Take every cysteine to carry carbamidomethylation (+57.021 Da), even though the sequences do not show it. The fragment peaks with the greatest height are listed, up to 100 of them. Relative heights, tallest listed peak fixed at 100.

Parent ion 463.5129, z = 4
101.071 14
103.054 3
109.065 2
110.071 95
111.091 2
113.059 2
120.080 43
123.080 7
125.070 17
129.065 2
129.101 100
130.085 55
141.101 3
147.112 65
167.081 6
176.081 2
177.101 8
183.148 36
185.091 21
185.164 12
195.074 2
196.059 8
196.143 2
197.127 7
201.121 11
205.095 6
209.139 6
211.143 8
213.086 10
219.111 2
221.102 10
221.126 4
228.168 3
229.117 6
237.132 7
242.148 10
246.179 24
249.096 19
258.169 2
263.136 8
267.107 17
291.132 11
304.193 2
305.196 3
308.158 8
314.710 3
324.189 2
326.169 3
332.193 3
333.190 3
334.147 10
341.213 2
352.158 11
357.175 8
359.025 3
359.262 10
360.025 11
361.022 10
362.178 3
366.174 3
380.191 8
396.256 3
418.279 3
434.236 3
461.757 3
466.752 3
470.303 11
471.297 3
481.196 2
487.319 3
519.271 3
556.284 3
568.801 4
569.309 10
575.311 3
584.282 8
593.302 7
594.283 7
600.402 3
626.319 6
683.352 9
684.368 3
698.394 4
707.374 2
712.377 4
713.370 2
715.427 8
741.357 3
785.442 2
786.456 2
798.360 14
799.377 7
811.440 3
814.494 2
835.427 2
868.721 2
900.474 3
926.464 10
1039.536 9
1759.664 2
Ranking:
1. DPIKGFLEHVDLQLVK, confident
Molecular formula: C86H139N21O24 | Monoisotopic mass: 1850.0302 Da | Backbone bonds with an ion: 10 of 15 | Protein match: Large ribosomal subunit protein bL25 (rplY, Q9K3T9) | Residues: 80-95
Peak annotations:
Imm-Q 101.071
Imm-H 110.071
Imm-F 120.080
y1-H2O 129.101
y1-NH3 130.085
y1 147.112
a2 185.091
b2-H2O 195.074
b2 213.086
y2-H2O 228.168
y2 246.179
b3-H2O 308.158
b3 326.169
internal KGF 333.190
internal QLV 341.213
internal HVD 352.158
internal DLQ 357.175
y3 359.262
internal LEH-H2O 362.178
internal EHV 366.174
internal LEH 380.191
internal PIKG 396.256
internal EHVD 481.196
y4 487.319
b9++ 519.271
b10++ 568.801
y5 600.402
b11++ 626.319
y6 715.427
y7 814.494
b8 900.474

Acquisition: The sample is from Streptomyces coelicolor A3(2). Sample conditions: strain: A3(2); material: 70S ribosome fraction; genotype: wblC deletion mutant; treatment: tetracycline; dose: 0.25 µg/ml; time: 2 h. Proteins were subjected to digestion with trypsin. The instrument was Q Exactive, and the fragmentation method was HCD.